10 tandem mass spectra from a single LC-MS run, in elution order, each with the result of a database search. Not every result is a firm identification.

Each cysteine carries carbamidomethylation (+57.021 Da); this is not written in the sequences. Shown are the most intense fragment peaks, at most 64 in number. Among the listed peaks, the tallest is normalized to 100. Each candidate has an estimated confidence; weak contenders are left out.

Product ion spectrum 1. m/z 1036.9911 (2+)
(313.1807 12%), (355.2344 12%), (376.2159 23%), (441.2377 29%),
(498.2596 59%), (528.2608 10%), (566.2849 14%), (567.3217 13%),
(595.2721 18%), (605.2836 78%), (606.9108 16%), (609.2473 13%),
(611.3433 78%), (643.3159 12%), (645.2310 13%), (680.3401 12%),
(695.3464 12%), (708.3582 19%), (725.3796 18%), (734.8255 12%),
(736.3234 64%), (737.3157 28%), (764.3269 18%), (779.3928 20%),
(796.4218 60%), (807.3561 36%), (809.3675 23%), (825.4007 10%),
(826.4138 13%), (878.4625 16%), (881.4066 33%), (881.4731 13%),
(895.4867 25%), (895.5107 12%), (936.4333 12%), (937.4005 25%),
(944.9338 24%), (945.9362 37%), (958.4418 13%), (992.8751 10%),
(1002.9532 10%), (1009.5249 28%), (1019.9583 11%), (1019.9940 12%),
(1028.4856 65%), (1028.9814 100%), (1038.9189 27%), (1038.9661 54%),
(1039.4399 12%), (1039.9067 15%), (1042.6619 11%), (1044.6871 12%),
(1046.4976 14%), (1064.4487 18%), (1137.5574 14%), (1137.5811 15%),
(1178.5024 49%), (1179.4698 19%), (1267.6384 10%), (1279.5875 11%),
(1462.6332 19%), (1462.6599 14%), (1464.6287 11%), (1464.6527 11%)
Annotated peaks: 376.22 is y3 +TQK | 605.28 is y5 +NN[Deamidated] | 736.32 is y6 +M | 807.36 is y7 +A | 1064.45 is y9 +QE | 1178.50 is y10 +N | 1462.66 is y13 +NAV | 944.93 is y17 2+ | 313.18 is b3 +AIQ | 441.24 is b4 +Q | 498.26 is b5 +G | 611.34 is b6 +I | 725.38 is b7 +N | 796.42 is b8 +A | 895.51 is b9 +V | 1009.52 is b10 +N | 1137.58 is b11 +Q | 936.43 is y17-NH3 2+ | 708.36 is b7-NH3 | 779.39 is b8-NH3 | 878.46 is b9-NH3 | 1028.49 is precursor-NH3 2+ | 1028.98 is precursor-NH3 2+ iso1
Proposed sequence: AIQQGINAVNQEAMNN[Deamidated]TQK (0.60); AIQQGINAVNQEAMN[Deamidated]NTQK (0.35)

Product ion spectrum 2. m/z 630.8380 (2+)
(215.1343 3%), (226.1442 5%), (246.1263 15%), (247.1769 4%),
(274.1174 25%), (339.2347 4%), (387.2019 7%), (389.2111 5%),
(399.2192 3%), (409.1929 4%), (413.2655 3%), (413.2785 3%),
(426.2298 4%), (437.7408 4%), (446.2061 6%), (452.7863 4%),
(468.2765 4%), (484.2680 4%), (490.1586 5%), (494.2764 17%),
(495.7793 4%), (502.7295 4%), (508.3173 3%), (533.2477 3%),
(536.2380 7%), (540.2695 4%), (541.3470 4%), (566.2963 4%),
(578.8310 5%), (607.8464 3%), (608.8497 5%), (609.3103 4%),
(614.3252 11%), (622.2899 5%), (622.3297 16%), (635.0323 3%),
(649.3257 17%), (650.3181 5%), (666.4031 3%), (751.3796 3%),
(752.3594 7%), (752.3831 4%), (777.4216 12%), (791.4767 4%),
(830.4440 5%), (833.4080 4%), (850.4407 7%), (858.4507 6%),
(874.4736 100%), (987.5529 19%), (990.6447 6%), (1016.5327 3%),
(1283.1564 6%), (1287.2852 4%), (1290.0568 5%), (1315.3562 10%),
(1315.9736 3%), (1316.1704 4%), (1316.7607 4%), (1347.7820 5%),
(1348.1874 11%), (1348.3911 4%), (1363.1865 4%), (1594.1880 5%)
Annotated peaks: 536.24 is y4 | 649.33 is y5 +I | 777.42 is y6 +K | 389.21 is y6 2+ | 874.47 is y7 +P | 437.74 is y7 2+ | 987.55 is y8 +L | 494.28 is y8 2+ | 274.12 is b2 +CL | 387.20 is b3 +L | 246.13 is a2 | 622.33 is precursor-NH3 2+ | 339.23 is internal-LPK | 468.28 is internal-PKIE
Proposed sequence: CLLPKIETMR (0.75)

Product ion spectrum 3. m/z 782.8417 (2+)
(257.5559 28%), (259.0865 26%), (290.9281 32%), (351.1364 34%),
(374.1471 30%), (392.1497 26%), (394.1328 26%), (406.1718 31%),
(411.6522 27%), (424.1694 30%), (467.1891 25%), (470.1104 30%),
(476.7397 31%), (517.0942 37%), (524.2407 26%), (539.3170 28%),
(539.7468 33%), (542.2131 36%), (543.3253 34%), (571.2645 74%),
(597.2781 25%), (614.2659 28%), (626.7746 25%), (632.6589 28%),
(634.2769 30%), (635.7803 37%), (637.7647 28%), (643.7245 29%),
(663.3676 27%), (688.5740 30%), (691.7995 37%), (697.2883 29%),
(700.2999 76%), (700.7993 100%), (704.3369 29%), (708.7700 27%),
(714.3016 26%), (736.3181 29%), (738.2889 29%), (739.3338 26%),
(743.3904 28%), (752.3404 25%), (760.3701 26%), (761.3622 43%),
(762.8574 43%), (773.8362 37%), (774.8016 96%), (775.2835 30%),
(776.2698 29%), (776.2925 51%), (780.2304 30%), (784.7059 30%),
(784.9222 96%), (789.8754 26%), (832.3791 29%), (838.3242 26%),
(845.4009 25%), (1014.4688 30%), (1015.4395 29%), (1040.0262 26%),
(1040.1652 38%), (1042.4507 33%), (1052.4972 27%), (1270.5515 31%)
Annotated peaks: 424.17 is y3 +EEF | 697.29 is b8 | 1042.45 is b11 +PFT | 571.26 is b12 2+ +V | 1270.55 is b13 +E | 635.78 is b13 2+ | 700.30 is b14 2+ +E | 542.21 is b7-H2O | 626.77 is b13-H2O 2+ | 773.84 is precursor-H2O 2+ | 700.80 is b14 2+ iso1
Proposed sequence: GSGGTAEHPFTVEEF (0.50)

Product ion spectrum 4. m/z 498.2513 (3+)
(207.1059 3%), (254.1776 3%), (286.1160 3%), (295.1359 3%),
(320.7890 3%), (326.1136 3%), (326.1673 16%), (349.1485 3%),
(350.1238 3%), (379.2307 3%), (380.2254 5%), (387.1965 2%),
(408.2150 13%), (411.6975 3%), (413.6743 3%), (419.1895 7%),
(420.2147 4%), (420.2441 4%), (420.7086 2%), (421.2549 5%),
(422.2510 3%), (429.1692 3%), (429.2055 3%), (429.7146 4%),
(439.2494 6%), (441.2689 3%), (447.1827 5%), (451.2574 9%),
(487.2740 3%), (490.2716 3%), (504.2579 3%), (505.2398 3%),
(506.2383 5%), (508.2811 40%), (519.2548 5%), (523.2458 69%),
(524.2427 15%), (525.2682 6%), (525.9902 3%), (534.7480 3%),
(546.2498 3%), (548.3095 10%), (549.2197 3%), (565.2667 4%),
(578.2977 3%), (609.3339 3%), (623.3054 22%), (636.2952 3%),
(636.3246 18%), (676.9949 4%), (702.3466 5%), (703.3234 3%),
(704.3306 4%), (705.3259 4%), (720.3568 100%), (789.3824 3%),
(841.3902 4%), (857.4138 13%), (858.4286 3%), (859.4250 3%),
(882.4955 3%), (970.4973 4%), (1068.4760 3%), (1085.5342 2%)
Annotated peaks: 421.25 is y3 +FVR | 508.28 is y4 +S | 623.31 is y5 +D | 720.36 is y6 +P | 857.41 is y7 +H | 970.50 is y8 +I | 295.14 is b3 +QS[Dehydrated]P | 408.22 is b4 +L | 523.25 is b5 +D | 636.32 is b6 +I | 387.20 is b7 2+ +H | 490.27 is y4-H2O | 702.35 is y6-H2O | 534.75 is y9-NH3 2+ | 380.23 is a4 | 326.17 is internal-PLD | 439.25 is internal-PLDI | 447.18 is internal-PDSF | 546.25 is internal-PDSFV
Proposed sequence: QS[Dehydrated]PLDIHPDSFVR (0.55); QSPLD[Dehydrated]IHPDSFVR (0.30)

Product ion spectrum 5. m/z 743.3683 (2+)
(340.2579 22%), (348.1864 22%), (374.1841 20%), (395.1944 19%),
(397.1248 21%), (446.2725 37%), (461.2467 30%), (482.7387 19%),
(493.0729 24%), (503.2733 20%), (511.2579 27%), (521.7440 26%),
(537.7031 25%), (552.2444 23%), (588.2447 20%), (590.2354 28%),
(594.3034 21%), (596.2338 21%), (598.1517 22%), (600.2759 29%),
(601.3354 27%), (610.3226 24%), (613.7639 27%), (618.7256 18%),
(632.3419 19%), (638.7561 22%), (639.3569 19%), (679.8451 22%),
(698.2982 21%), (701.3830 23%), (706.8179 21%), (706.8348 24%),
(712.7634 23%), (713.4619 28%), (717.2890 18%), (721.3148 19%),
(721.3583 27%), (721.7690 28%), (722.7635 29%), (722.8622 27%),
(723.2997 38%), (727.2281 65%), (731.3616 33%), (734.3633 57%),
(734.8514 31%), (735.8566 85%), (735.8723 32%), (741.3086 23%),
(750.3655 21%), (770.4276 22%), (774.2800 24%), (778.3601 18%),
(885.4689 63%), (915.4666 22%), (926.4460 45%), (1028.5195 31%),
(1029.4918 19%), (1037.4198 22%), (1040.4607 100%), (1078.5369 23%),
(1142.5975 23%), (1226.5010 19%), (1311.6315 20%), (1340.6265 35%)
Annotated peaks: -
Proposed sequence: no confident match

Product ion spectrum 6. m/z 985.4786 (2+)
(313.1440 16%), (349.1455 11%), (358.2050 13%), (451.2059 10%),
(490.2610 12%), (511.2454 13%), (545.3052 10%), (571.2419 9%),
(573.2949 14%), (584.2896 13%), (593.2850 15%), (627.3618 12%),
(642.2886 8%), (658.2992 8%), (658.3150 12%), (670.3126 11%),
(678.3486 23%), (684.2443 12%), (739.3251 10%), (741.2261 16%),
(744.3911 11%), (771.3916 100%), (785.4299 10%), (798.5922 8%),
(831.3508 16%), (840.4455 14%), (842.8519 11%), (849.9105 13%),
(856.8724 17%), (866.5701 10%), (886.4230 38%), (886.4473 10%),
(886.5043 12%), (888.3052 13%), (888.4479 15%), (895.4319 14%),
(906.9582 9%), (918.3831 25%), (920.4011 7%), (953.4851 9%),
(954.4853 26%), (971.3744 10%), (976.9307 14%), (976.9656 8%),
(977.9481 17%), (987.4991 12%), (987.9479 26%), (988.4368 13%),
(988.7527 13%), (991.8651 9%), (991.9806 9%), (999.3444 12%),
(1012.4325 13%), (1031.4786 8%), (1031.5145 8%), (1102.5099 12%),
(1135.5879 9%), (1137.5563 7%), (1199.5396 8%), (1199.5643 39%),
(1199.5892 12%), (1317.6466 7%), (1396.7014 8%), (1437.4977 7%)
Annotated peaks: 831.35 is y7 | 918.38 is y8 +S | 1031.48 is y9 +I | 1102.51 is y10 +A | 1199.56 is y11 +P | 886.45 is y16 2+ | 511.25 is b5 | 658.32 is b6 +F | 771.39 is b7 +L | 953.49 is precursor-CH4SO 2+ | 976.97 is precursor-NH3 2+ | 573.29 is internal-PTNFL
Proposed sequence: PTPTNFLPAISTM[Oxidation]ASSYR (0.90)

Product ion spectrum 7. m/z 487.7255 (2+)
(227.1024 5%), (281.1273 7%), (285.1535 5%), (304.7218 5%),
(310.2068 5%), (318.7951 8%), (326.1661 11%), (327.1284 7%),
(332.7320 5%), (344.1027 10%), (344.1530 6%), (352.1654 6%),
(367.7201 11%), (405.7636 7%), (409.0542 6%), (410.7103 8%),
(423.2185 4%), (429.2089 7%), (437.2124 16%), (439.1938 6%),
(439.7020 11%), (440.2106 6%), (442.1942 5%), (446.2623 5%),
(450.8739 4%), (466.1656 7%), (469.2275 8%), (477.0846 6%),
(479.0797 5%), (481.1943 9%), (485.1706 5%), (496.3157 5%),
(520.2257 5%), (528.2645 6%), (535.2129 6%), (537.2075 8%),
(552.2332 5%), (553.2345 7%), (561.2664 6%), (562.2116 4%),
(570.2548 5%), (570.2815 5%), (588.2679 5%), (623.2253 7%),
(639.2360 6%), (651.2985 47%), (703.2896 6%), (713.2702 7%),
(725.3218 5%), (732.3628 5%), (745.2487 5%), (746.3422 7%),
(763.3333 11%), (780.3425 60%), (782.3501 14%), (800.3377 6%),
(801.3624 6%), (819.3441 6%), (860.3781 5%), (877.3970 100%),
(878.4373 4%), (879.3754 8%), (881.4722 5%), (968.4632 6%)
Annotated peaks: 437.21 is y3 +FDR | 552.23 is y4 +D | 651.30 is y5 +V | 780.34 is y6 +E | 877.40 is y7 +P | 439.19 is y7 2+ | 423.22 is b4 | 800.34 is b7 +DFD | 535.21 is y4-NH3 | 860.38 is y7-NH3 | 520.23 is b5-H2O | 326.17 is internal-PEV | 703.29 is internal-PEVDFD
Proposed sequence: PPEVDFDR (0.99)

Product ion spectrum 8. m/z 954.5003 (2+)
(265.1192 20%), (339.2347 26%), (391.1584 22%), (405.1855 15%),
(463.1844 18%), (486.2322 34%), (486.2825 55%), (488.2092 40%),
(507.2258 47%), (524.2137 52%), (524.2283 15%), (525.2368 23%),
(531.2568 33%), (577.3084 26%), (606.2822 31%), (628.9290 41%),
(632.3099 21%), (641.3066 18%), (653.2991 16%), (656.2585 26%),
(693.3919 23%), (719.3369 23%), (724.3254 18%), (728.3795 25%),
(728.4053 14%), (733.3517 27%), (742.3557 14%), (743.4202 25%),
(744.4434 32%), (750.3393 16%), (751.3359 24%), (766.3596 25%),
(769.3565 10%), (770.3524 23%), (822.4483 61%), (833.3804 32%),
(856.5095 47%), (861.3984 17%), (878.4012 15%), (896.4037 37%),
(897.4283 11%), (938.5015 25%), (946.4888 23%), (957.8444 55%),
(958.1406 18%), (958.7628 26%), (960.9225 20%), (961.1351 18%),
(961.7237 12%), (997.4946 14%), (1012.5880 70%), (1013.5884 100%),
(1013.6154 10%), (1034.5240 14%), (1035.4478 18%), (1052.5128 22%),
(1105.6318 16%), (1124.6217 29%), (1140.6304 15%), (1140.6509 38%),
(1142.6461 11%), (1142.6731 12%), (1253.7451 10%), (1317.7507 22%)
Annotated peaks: 486.28 is y4 | 743.42 is y6 +EK | 856.51 is y7 +L | 1012.59 is y9 +GV | 1140.65 is y10 +Q | 1253.75 is y11 +L | 728.41 is y13 2+ +AM | 822.45 is y15 2+ +TS | 265.12 is b2 +YT | 524.23 is b5 +TSA | 896.40 is b8 +MLQ | 1052.51 is b10 +GV | 750.34 is b7-H2O | 878.40 is b8-H2O | 339.23 is internal-KPL | 391.16 is internal-TSAM
Proposed sequence: YTTSAMLQGVLEKPLEK (0.99)

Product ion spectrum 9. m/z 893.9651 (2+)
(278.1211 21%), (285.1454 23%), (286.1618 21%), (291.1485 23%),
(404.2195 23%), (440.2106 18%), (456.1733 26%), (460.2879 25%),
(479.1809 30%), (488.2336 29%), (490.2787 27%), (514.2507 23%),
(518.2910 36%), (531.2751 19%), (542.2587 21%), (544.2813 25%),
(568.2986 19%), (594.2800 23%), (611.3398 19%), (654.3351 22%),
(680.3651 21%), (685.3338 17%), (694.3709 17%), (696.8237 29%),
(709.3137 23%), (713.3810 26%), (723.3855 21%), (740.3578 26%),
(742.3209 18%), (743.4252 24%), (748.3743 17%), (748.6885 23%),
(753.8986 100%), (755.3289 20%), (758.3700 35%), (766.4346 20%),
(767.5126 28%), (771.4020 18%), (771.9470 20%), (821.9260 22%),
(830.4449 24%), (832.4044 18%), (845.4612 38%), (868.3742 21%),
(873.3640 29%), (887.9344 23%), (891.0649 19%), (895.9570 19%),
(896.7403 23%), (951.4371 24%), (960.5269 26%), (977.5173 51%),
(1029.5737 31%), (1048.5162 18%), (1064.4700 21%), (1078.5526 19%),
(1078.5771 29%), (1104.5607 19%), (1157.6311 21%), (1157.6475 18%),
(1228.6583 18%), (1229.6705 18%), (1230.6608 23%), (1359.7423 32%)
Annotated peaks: 490.28 is y4 | 845.46 is y7 +QNL | 1029.57 is y9 +AL | 1157.65 is y10 +Q | 488.23 is b5 | 758.37 is b8 +AAQ | 740.36 is b8-H2O
Proposed sequence: TGSLEAAQALQNLALMR (0.70)

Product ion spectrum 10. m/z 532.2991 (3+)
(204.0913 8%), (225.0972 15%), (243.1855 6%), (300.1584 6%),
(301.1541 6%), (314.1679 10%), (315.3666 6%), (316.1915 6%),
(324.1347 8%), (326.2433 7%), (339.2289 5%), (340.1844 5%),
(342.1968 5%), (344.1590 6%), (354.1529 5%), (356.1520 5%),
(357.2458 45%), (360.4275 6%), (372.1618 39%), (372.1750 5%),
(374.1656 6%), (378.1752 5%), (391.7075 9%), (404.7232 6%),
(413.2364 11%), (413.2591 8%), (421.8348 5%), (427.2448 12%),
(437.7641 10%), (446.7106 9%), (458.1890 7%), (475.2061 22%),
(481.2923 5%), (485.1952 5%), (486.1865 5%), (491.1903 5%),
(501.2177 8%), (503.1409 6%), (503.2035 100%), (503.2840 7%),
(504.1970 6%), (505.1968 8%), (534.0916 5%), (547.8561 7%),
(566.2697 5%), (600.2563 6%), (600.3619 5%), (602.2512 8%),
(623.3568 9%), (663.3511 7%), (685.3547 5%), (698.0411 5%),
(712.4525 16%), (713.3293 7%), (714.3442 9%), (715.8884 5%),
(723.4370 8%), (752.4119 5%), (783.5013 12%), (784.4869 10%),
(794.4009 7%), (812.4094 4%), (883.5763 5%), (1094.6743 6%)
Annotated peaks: 357.25 is y3 +PLK | 712.45 is y6 +ELI | 783.50 is y7 +A | 225.10 is b2 +HS | 372.16 is b3 +F | 503.20 is b4 +M | 600.26 is b5 +P | 713.33 is b6 +I | 812.41 is b7 +V | 354.15 is b3-H2O | 485.20 is b4-H2O | 794.40 is b7-H2O | 715.89 is b13-H2O 2+ | 475.21 is a4 | 314.17 is internal-AEL | 413.24 is internal-IVAE
Proposed sequence: HSFMPIVAELIPLK (0.99)

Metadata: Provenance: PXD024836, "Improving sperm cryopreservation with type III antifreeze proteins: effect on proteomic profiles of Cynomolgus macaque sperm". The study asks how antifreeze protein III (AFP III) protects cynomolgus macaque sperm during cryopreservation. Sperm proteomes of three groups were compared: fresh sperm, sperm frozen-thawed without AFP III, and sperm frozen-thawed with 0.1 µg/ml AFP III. Conditions of this sample: organism: Macaca fascicularis; material: sperm. Digested with trypsin. The data come from timsTOF Pro.